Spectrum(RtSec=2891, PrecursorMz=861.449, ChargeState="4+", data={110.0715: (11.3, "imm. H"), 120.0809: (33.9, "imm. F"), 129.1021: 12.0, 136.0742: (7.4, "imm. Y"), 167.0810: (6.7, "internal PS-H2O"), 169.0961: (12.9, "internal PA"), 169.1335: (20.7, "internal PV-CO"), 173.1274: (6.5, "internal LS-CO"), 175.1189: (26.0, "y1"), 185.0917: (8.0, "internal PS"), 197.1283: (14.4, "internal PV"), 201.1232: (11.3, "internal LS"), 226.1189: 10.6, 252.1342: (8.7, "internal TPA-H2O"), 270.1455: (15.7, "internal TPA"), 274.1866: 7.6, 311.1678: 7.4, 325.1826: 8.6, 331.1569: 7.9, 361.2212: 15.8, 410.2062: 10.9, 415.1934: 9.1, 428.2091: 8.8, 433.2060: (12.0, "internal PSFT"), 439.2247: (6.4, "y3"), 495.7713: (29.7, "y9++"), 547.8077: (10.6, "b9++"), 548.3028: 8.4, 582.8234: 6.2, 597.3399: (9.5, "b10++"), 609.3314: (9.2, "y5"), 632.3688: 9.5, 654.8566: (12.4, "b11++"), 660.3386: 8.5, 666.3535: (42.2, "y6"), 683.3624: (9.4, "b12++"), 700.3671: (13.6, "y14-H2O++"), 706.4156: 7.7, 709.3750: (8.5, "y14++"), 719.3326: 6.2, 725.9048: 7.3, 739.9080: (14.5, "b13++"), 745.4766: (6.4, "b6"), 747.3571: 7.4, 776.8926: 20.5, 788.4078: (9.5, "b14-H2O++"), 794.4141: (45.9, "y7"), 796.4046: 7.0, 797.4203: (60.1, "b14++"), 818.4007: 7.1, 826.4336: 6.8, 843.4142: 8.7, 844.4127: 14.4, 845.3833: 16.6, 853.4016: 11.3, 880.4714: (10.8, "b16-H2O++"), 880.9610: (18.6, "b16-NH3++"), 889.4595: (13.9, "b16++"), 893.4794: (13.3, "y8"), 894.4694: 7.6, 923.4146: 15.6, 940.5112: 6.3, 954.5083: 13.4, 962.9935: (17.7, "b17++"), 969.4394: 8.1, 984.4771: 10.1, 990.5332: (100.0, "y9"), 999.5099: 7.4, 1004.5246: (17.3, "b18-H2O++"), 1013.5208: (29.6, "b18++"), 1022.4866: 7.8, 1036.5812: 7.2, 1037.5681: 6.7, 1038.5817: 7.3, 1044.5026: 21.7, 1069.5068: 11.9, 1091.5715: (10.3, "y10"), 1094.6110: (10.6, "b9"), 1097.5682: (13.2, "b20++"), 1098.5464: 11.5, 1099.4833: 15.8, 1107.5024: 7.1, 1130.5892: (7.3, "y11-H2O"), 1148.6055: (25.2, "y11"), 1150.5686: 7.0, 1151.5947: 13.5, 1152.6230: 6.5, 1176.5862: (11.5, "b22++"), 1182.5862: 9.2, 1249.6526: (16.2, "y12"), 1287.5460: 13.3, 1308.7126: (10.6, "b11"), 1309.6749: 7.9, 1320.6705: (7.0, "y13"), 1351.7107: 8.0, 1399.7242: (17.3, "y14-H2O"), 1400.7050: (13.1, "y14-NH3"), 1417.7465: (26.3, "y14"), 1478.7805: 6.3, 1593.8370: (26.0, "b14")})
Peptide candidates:
1. KRPIHLSFDVDGLDPSFTPATGTPVQGGLTYR | very strong, 99%
Modifications: none
Calculated monoisotopic mass: 3441.7681 Da
Intensity explained: 65%
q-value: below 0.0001
Source protein: Arginase-1 (ARG1, Q2KJ64)
Taxon: Bos taurus
Observed mass: 3441.767 Da
Residues the ladder does not order: K1-L6, S7-D9, P15-S16, G28-L29, T30-Y31

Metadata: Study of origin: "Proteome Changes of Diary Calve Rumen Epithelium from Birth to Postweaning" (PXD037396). Taxon: Bos taurus. The sample: strain: Holstein; material: rumen epithelium. Proteins were subjected to digestion with trypsin. Setup: Q Exactive HF, HCD.